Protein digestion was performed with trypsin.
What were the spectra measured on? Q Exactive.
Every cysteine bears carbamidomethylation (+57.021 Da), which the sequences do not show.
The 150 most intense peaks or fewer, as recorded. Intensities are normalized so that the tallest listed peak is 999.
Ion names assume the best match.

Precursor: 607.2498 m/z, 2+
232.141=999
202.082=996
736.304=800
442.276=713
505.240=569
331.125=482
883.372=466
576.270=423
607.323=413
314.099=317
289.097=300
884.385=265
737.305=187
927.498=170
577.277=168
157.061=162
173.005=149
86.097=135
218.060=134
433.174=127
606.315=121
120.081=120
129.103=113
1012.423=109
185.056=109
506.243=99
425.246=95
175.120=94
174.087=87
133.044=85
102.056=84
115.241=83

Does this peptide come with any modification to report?
Nope.

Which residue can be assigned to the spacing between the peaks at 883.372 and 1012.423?
That is a gap of 129.051, so it matches glutamate (E) (residue mass 129.043).

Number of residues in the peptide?
A total of 11 residues.

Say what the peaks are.
175.12	y1
232.14	y2
505.24	y5
576.27	y6
736.30	y7
883.37	y8
1012.42	y9
202.08	b2
331.13	b3
185.06	b2-NH3
314.10	b3-NH3
174.09	a2
289.10	int(CAG)
102.06	Imm-E
120.08	Imm-F
133.04	Imm-C(cam)
506.24	y5 iso1
577.28	y6 iso1
737.31	y7 iso1

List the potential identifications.
SNEFCAGTDGR - almost certain, 99%

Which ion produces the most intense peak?
At m/z 232.141: y2, corresponding to the last 2 residues (GR), charge 1+.

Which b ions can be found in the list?
b2 and b3.

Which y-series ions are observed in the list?
y1, y2, y5, y6, y7, y8 and y9.